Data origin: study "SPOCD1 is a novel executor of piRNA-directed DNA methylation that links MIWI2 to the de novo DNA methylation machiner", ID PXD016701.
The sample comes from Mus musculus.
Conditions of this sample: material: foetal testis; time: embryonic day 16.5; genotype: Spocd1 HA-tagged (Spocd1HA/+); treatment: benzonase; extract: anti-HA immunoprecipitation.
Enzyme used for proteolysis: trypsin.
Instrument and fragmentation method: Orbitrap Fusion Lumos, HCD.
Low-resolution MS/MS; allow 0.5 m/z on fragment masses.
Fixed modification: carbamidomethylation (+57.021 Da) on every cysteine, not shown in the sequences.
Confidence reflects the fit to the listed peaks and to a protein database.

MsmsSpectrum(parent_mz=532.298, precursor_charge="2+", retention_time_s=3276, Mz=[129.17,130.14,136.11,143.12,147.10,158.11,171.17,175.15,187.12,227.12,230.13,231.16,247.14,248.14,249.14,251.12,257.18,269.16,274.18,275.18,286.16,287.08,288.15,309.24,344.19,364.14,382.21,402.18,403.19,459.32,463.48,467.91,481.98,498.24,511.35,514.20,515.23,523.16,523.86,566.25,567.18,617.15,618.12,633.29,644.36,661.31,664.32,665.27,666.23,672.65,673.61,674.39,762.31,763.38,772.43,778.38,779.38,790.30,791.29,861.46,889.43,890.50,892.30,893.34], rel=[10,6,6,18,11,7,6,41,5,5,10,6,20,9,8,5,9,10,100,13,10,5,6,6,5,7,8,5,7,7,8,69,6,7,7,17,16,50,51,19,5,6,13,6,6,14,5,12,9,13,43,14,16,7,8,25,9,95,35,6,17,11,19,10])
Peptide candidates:
1) ERLVYEVR, probability 0.99
Modified residues: none
Calculated mass: 1062.5822 Da
Source protein: DNA (cytosine-5)-methyltransferase 3A (Dnmt3a, O88508)
Residues: 473-480
Measured neutral mass: 1062.581 Da
Labelled peaks: imm Y at 136.11, y(1)-NH3 at 158.11, y(1) at 175.15, y(2)-NH3 at 257.18, b(2)-NH3 at 269.16, y(2) at 274.18, b(2) at 286.16, b(3)-NH3 at 382.21, y(3) at 403.19, y(7)++ at 467.91, b(4) at 498.24, p-H2O++ at 523.16, y(4) at 566.25, y(4) isotope at 567.18, a(5) at 633.29, b(5)-NH3 at 644.36, b(5) at 661.31, y(5) at 665.27, b(6)-H2O at 772.43, y(6) at 778.38, y(6) isotope at 779.38, b(6) at 790.30, b(6) isotope at 791.29, a(7) at 861.46, b(7) at 889.43, b(7) isotope at 890.50